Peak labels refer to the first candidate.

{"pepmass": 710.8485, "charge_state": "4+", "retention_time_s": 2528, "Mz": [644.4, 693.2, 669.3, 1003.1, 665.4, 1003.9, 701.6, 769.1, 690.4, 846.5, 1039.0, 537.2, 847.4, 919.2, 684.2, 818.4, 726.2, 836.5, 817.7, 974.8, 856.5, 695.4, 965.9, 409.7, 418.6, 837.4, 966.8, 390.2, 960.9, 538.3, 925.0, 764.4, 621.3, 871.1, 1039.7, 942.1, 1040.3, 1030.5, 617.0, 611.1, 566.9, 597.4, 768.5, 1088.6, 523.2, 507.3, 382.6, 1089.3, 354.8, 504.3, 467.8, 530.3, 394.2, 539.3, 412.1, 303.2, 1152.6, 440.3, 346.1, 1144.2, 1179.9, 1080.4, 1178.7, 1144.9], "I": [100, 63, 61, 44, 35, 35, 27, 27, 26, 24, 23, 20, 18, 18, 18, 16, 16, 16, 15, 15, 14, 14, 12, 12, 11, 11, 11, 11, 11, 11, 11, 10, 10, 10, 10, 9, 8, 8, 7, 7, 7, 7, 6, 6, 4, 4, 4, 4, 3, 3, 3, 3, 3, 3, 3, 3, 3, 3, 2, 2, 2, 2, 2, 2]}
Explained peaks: 303.2: y3 | 354.8: b7++ | 390.2: y4 | 418.6: b8++ | 537.2: y5 | 566.9: b11++ | 621.3: b6 | 665.4: y6 | 669.3: y19+++ | 690.4: b7-H2O | 693.2: b20+++ | 726.2: b21+++ | 764.4: y7 | 769.1: y14++ or b22+++ | 818.4: b8-H2O | 836.5: b8 | 919.2: y17++ | 925.0: b18++ | 974.8: b19++ | 1003.1: y19++ | 1039.0: b20++ | 1088.6: b21++ | 1152.6: b22++
Proposed sequence: QRAPPASQPAQDGGRSEDVEVQFSAGR [high, 99%]
Mods: none; Theoretical neutral mass: 2839.3597 Da; Mass error: +1.8 ppm; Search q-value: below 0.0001

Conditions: The runs appear to be MaxQuant result tables from an Orbitrap Elite acquisition labelled 'Sol', possibly a soluble fraction, numbered 2 to 6. The digestion used trypsin. MS2 resolution: low (0.5 m/z tolerance).